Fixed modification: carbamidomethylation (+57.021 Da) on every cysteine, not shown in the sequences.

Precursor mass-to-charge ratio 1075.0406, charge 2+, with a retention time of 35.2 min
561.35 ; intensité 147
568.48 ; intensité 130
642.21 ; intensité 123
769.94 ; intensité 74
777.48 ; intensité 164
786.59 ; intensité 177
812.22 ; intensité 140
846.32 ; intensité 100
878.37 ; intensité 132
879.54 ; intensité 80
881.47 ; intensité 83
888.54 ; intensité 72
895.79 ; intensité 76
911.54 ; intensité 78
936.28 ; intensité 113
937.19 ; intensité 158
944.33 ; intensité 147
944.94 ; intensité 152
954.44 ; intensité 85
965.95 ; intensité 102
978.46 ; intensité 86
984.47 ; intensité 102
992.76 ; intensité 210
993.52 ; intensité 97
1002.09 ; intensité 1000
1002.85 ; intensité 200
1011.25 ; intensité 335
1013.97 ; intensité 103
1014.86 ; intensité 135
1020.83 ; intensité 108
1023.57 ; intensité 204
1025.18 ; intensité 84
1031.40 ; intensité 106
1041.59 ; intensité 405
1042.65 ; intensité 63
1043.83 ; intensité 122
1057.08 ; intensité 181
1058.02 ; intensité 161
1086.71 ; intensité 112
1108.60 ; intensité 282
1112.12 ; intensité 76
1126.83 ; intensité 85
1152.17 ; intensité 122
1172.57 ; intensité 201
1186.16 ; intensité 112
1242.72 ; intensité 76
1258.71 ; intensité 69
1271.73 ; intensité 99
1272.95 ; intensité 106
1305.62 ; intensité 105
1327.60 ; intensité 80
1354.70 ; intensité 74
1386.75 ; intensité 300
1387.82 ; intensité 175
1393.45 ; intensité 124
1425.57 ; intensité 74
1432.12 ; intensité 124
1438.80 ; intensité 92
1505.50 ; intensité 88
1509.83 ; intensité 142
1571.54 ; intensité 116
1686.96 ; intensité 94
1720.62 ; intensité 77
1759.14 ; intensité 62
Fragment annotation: {"y9": 1041.59, "y10 +M": 1172.57, "y11 +V": 1271.73, "y12 +D": 1386.75, "y14 2+ +GK": 786.59, "y15 +D": 1686.96, "b8": 878.37, "b10 +VM": 1108.60, "b18 2+": 1002.09, "y9-H2O": 1023.57, "y8 or b17 2+": 944.33, "b8 13C": 879.54, "y9 13C": 1042.65, "y12 13C": 1387.82}
Peptide candidates:
#1 SIMMDGKDVMPEVNKVLDK	0.99
PTMs: none
Error: +1.8 ppm
Bond coverage: 7 of 18
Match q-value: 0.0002
Precursor neutral mass: 2148.067 Da
Stretches of unproven order: S1-M4, G6-K7, P11-D18

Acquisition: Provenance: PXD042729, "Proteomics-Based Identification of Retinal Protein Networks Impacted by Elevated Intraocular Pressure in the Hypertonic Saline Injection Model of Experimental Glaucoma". The sample material stems from Rattus norvegicus. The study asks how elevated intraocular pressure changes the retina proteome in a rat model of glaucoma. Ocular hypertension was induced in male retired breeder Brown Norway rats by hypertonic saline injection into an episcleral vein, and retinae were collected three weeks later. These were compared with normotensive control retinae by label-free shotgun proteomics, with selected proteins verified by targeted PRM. Experimental condition: strain: Brown Norway; material: retina. Proteolysis: trypsin. Instrument | LTQ Orbitrap Velos. Fragments were measured at unit resolution, so match them within 0.5 m/z.